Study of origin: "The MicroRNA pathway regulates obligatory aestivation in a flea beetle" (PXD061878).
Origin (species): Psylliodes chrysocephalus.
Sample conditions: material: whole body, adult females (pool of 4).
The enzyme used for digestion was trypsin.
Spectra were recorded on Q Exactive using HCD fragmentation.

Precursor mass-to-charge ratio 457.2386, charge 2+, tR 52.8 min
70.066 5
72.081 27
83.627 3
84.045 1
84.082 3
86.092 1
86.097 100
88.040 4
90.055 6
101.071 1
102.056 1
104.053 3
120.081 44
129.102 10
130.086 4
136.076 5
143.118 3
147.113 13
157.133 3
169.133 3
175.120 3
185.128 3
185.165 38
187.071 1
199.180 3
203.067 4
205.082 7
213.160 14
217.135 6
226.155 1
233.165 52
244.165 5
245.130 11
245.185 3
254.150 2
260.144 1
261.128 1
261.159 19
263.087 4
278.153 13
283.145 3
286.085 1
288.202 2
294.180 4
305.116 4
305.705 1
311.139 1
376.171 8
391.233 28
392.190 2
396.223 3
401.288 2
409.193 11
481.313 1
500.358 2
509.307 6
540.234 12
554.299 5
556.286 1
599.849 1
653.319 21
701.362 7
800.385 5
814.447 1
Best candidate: LFIMMMK [almost certain, 99%]
Mods: none
Formula: C42H72N8O8S3
Monoisotopic mass: 912.4635 Da
Matched intensity: 61%
Cleavages seen: 6 of 6
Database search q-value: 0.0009
From protein: Proline dehydrogenase (PSYICH_LOCUS14308, A0A9P0D8L2)
Organism: Psylliodes chrysocephalus
Neutral mass: 912.463 Da
Stretches of unproven order: none
Matched peaks: y1 +K (147.113), y2 +M (278.153), y3 +M (409.193), y4 +M (540.234), y5 +I (653.319), y6 +F (800.385), b2 +LF (261.159), y1-H2O (129.102), y1-NH3 (130.086), y2-H2O (260.144), y2-NH3 (261.128), a2 (233.165), int IM-CO (217.135), int IM (245.130), int MM (263.087), int IMM (376.171), imm K-NH3 (84.082), imm L/I (86.097), imm M (104.053), imm F (120.081)
Likely co-fragmented peptide: VLFYPFK, 2+, precursor 457.26. Ions: b2 (213.160), y2 (294.180), y3 (391.233), y4 (554.299), y5 (701.362), y6 (814.447)